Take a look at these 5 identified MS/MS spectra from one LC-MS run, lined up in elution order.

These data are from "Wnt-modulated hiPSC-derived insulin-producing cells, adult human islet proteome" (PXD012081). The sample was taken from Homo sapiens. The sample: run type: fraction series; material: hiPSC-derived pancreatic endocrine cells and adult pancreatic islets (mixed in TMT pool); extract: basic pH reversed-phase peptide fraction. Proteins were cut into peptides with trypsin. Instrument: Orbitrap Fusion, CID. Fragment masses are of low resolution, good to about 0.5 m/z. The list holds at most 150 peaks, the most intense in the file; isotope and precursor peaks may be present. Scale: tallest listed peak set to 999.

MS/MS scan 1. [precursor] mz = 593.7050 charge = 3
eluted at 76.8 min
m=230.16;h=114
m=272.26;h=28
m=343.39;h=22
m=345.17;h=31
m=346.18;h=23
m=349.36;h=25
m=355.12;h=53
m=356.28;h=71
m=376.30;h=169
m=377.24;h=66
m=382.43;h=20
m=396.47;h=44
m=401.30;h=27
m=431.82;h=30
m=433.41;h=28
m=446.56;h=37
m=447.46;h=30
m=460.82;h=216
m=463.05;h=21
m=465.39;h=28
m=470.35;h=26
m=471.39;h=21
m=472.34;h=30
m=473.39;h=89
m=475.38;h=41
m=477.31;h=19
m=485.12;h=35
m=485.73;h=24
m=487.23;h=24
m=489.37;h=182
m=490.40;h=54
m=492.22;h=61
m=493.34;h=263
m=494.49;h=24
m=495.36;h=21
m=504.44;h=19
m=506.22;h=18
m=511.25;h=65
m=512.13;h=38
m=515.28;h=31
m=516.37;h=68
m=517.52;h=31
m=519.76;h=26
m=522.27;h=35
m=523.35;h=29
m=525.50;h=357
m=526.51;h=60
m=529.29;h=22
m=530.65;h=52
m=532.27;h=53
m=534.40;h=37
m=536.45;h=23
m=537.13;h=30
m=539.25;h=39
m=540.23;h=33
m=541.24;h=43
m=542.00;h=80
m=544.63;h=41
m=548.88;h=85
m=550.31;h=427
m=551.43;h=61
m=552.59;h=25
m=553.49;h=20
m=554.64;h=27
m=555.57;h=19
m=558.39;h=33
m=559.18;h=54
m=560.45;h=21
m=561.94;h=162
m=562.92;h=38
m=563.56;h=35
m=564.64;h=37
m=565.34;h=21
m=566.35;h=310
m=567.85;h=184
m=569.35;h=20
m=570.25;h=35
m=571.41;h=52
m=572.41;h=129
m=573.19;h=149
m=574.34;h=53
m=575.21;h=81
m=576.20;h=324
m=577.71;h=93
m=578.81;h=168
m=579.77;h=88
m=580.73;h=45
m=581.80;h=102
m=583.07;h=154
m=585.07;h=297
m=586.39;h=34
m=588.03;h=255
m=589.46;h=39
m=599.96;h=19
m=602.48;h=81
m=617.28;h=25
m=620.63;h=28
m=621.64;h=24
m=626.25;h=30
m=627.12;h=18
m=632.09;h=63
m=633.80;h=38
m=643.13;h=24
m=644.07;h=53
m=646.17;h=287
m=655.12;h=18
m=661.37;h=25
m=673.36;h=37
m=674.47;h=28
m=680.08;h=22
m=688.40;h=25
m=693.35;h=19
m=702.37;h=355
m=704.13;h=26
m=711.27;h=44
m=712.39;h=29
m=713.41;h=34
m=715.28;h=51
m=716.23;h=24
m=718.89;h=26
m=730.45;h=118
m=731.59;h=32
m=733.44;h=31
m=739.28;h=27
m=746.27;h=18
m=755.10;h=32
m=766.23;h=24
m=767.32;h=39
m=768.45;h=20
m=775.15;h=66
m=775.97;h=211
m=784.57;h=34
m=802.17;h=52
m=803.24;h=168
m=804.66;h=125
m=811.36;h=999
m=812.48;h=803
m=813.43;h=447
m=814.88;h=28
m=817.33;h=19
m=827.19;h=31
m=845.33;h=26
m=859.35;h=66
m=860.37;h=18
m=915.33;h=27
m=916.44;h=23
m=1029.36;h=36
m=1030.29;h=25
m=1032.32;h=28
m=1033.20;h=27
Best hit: (+229.16)-FGK(+229.16)EEQIIK(+229.16)
Confidence: 0.99
Share of listed intensity explained: 18%
Peak annotations: y1 376.30, b4++ 460.82, y2 489.37, y2 isotope 490.40, b5++ 525.50, prec-H2O+++ 588.03, y3 602.48, b7++ 646.17, b8++ or y8++ 702.37, y4 730.45, y4 isotope 731.59

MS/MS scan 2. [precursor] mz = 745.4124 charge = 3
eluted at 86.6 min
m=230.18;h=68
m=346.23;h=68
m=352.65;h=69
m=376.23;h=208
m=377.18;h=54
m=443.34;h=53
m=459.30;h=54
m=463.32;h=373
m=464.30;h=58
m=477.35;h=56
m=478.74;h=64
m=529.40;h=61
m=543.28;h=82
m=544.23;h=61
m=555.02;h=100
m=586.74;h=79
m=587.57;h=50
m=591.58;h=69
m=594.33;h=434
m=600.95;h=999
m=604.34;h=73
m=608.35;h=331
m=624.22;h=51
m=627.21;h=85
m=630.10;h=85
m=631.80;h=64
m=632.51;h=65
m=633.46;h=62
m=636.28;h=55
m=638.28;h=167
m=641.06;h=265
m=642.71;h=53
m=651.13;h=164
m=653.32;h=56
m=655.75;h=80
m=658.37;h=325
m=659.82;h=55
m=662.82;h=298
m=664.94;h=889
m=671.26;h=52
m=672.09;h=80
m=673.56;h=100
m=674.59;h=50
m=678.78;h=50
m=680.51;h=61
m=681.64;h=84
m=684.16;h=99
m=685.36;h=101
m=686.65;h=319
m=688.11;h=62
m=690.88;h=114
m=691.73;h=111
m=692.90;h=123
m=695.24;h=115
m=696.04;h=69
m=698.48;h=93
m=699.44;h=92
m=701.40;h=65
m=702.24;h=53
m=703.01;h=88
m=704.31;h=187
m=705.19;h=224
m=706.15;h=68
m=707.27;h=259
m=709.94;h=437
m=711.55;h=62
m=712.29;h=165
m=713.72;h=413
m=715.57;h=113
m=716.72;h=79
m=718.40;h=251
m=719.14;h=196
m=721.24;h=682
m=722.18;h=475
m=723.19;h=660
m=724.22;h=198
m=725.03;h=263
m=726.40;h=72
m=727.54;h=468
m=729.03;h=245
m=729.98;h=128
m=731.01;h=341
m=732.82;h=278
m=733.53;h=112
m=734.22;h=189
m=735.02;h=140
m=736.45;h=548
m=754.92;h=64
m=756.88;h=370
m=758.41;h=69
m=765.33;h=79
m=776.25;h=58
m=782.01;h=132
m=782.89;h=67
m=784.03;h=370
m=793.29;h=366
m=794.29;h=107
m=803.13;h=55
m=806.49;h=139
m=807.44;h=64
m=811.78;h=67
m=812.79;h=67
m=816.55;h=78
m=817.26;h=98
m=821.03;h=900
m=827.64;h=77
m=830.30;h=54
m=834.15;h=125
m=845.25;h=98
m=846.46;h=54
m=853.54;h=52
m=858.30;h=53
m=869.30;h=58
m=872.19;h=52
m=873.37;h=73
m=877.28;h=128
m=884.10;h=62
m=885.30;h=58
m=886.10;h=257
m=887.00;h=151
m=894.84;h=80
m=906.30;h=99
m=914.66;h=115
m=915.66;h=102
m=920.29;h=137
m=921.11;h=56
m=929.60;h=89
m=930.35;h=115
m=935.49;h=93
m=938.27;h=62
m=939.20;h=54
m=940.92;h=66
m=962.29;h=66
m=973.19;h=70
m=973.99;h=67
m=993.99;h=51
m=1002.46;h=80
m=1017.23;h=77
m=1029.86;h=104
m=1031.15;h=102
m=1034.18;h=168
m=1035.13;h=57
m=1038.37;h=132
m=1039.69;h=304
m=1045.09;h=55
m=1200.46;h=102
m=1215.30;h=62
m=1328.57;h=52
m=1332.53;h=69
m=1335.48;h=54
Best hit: (+229.16)-ERGTVLAEDQLAQMSK(+229.16)
Confidence: 0.99
Share of listed intensity explained: 26%
Peak annotations: y1 376.23, y1 isotope 377.18, y2 463.32, y2 isotope 464.30, b8++ 543.28, y3 594.33, b9++ 600.95, b10++ 664.94, y4-H2O 704.31, b11++ 721.24, b12++ 756.88, y5 793.29, y5 isotope 794.29, b13++ 821.03, y6 906.30, b9 1200.46, b10 1328.57

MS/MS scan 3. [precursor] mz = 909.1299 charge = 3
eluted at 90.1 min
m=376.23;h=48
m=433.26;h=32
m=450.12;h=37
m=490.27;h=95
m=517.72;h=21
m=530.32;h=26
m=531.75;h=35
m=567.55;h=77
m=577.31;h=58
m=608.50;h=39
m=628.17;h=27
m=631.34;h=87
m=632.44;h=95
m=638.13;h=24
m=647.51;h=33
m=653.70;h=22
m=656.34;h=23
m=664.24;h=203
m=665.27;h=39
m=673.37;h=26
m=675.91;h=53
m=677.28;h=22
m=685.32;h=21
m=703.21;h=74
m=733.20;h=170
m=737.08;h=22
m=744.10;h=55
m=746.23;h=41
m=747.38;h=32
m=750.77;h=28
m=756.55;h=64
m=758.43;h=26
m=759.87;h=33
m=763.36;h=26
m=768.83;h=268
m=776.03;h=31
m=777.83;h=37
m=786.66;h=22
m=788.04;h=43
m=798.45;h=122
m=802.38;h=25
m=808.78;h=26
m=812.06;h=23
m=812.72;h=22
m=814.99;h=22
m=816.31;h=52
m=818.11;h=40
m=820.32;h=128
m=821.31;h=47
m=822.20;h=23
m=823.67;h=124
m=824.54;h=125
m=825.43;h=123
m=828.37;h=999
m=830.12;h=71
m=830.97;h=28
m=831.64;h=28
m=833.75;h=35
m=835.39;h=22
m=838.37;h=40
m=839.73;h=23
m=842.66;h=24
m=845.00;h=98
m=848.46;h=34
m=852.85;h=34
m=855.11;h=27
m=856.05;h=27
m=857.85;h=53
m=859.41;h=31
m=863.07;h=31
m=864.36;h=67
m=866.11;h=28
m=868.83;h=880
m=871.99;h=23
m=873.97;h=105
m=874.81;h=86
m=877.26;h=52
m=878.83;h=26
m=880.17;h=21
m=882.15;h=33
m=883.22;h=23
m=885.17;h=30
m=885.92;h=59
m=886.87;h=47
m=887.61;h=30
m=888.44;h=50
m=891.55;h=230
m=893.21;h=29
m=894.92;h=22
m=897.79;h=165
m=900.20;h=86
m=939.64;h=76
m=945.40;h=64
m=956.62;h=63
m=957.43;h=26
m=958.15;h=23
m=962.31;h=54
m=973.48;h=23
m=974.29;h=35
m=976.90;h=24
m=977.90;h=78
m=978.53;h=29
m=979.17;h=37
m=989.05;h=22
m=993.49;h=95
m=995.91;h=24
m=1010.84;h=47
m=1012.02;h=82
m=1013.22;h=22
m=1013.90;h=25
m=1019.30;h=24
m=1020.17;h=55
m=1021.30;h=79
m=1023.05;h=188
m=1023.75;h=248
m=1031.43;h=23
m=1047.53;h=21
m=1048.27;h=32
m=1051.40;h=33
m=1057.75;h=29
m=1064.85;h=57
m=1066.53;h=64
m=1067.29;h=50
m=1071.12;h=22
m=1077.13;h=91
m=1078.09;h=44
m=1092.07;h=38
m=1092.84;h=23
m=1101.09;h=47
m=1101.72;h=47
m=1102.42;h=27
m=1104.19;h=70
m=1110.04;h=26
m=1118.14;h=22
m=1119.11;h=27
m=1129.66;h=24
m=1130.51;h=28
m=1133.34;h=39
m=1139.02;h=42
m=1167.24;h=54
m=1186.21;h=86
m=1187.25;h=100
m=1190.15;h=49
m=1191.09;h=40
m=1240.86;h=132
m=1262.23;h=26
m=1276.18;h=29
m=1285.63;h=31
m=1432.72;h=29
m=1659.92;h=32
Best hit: (+229.16)-K(+229.16)ALQYAC(+57.02)GNALVC(+57.02)DNVEDAR
Confidence: 0.99
Share of listed intensity explained: 10%
Peak annotations: y4 490.27, y11++ 631.34, b9++ 733.20, b10++ 768.83, y15-H2O++ or y15-NH3++ 823.67, b14++ 1012.02, b18++ 1240.86, y13 1432.72

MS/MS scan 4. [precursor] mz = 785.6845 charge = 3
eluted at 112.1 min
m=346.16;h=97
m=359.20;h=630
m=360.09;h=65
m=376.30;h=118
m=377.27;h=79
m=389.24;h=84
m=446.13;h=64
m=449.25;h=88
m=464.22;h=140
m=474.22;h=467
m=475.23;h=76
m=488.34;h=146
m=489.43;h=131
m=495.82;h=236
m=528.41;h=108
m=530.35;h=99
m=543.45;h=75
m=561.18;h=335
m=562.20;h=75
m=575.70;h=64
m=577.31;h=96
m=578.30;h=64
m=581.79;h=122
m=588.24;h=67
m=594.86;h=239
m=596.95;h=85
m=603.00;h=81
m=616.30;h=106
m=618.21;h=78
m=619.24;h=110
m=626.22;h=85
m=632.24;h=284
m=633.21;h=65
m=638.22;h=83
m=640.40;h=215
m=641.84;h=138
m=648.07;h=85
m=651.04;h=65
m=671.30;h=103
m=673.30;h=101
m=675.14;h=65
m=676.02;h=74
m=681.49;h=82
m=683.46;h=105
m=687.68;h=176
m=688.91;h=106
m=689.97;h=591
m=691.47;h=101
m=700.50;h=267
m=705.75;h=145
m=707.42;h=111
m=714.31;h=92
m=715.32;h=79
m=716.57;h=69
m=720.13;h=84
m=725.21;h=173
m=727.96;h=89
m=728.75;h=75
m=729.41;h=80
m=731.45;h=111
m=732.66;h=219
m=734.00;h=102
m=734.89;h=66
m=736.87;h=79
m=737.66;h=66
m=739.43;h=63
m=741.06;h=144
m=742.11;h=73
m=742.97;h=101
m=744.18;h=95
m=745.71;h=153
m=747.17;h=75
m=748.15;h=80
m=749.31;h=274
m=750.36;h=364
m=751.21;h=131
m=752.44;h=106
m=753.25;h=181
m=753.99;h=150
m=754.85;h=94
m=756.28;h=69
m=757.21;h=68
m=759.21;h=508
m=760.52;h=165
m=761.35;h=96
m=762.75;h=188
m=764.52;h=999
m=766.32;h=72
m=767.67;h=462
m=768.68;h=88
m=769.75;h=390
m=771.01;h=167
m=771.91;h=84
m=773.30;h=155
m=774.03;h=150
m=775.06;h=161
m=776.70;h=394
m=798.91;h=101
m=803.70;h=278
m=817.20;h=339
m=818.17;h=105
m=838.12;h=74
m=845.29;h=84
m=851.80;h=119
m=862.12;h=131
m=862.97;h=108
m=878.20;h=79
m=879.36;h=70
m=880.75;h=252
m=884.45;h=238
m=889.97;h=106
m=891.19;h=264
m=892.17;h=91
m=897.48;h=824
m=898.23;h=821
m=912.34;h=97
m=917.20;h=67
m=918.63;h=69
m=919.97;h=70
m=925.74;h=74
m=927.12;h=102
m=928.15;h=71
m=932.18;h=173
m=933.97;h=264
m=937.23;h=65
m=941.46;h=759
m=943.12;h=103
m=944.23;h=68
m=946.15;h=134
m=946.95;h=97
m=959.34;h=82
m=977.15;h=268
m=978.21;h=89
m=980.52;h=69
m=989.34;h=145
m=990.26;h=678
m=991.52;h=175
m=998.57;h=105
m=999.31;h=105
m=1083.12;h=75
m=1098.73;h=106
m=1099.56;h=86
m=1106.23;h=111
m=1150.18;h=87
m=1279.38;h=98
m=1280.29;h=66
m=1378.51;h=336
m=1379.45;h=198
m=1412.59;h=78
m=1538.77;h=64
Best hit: (+229.16)-C(+57.02)VEC(+57.02)IVC(+57.02)EVC(+57.02)GQASDPSR
Confidence: 0.99
Share of listed intensity explained: 30%
Peak annotations: y3 359.20, y3 isotope 360.09, y4 474.22, y4 isotope 475.23, y5 561.18, y5 isotope 562.20, b3 618.21, y6 632.24, y6 isotope 633.21, y12++ 683.46, b9++ 689.97, y13++ 732.66, b10++ 769.75, y8 817.20, y8 isotope 818.17, b5 891.19, b5 isotope 892.17, b13++ 897.48, y16++ 933.97, b14++ 941.46, b6 990.26, b8 1279.38, b8 isotope 1280.29, b9 1378.51, b9 isotope 1379.45

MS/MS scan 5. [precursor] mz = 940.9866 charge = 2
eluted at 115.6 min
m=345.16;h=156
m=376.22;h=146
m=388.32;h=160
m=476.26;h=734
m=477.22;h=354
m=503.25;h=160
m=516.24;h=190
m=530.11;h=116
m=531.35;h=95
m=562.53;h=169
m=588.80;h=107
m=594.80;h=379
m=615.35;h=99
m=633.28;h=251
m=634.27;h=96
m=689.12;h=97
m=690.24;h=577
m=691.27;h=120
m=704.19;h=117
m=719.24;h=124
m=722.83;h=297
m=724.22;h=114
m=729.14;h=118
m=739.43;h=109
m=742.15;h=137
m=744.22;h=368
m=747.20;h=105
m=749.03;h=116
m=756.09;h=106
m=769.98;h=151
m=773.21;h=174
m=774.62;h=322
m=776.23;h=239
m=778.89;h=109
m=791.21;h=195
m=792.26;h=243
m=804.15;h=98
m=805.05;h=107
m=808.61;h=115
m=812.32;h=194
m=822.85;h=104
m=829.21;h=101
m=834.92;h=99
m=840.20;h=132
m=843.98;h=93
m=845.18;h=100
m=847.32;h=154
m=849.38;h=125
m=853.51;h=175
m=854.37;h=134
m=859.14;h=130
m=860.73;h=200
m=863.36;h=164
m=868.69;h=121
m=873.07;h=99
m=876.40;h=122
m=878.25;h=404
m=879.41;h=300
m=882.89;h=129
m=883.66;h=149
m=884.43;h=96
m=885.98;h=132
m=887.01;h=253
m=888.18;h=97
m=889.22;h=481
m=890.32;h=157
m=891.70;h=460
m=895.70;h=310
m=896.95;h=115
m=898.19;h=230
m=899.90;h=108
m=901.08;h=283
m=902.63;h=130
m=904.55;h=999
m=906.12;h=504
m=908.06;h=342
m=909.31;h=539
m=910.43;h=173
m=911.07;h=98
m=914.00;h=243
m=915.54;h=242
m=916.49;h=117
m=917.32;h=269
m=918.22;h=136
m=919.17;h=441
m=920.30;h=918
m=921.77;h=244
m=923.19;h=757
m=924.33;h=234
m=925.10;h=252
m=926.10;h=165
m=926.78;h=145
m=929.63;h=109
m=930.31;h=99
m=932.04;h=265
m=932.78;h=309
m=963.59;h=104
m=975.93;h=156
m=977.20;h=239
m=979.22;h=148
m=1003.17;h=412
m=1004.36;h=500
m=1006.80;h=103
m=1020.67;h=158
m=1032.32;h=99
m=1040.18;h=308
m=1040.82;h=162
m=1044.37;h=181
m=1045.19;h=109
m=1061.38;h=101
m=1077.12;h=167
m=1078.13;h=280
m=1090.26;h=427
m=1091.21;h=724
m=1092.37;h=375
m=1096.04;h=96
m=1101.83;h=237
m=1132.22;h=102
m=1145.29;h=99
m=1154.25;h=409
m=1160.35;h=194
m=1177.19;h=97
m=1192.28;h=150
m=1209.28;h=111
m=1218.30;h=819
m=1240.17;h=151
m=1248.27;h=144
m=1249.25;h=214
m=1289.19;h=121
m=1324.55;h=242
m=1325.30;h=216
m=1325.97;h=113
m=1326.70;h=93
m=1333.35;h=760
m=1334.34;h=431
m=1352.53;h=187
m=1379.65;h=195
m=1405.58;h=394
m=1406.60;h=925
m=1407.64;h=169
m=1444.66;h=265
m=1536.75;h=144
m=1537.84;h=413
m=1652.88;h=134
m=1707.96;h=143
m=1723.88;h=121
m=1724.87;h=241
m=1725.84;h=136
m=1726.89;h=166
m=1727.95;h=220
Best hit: (+229.16)-DGQC(+57.02)TLVSSLDSTLR
Confidence: 0.90
Share of listed intensity explained: 17%
Peak annotations: b1 345.16, y4 476.26, b3 530.11, b4 690.24, b4 isotope 691.27, y6 704.19, b5-H2O or y7-H2O 773.21, b5 or y7 791.21, a6 876.40, y8 878.25, b6 904.55, prec-H2O++ 932.04, y9 977.20, b7 1003.17, b8 or y10 1090.26, b9-NH3 1160.35, b11 1405.58, y14 1536.75